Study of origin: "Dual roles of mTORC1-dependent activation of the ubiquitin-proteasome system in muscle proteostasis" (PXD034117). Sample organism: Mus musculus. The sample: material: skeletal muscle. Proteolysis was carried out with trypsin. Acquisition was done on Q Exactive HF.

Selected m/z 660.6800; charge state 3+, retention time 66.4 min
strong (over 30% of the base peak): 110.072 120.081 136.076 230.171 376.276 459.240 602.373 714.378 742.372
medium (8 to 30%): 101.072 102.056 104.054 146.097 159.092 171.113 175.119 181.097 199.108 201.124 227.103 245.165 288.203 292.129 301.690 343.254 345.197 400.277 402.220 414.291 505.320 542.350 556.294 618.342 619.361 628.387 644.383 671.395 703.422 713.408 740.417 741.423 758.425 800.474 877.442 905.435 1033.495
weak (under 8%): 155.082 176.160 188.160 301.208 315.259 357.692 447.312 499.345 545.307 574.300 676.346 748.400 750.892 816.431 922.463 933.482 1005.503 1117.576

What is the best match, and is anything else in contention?
[TMT6plex]-GDGPWYQFPTPEK[TMT6plex]
Posterior probability: 90%

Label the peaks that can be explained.
101.072 immonium Q; 102.056 immonium E; 120.081 immonium F; 136.076 immonium Y; 155.082 GP internal; 159.092 immonium W; 171.113 PT-CO internal; 181.097 PT-H2O internal; 199.108 PT internal; 227.103 PE internal; 230.171 tag ion; 292.129 YQ internal; 301.690 y3++; 376.276 y1; 402.220 b2; 459.240 b3; 505.320 y2; 556.294 b4; 602.373 y3; 703.422 y4; 714.378 a5; 742.372 b5; 800.474 y5; 877.442 a6; 905.435 b6; 1005.503 a7; 1033.495 b7

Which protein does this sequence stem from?
NADH dehydrogenase [ubiquinone] 1 beta subcomplex subunit 5, mitochondrial (Ndufb5, Q9CQH3), residues 164 to 176.

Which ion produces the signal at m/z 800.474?
Identity of m/z 800.474: y5 - the last 5 residues (PTPEK), charge 1+.

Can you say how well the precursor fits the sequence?
The calculated m/z is 660.6804, so the error is -0.6 ppm.

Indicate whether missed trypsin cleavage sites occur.
No missed cleavages.